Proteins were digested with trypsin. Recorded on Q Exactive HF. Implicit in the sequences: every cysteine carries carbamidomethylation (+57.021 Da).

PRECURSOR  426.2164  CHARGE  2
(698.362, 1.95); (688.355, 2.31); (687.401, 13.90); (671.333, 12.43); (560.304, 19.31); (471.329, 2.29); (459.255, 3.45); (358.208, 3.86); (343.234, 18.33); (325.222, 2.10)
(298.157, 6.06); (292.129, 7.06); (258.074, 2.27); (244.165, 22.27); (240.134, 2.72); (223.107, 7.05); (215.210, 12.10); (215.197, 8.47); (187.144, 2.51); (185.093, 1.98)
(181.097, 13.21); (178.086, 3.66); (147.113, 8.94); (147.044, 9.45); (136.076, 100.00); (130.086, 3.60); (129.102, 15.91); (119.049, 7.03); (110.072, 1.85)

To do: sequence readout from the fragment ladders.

From precursor m/z 426.2164 and charge 2+, the neutral mass comes to 850.418 Da.

From a start of water plus a proton (19.018), the y ions read from the C-terminal end:
y1 147.113: +128.095 = K
y2 244.165: +97.052 = P
y3 358.208: +114.043 = N
y4 459.255: +101.047 = T
y5 560.304: +101.049 = T
y6 688.355: +128.051 = Q
From the last y ion to the intact peptide (MH+): 163.07 = Y

matched_peptide = YQTTNPK; calculated_mass = 850.418 Da.

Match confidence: 0.99
Peak labels: imm(Y) at 136.08; y2 at 244.17; y5 at 560.30; y1-H2O at 129.10; y6-NH3 at 671.33; y1 at 147.11; b2 at 292.13; y3 at 358.21; y1-NH3 at 130.09; y4 at 459.26; y6 at 688.36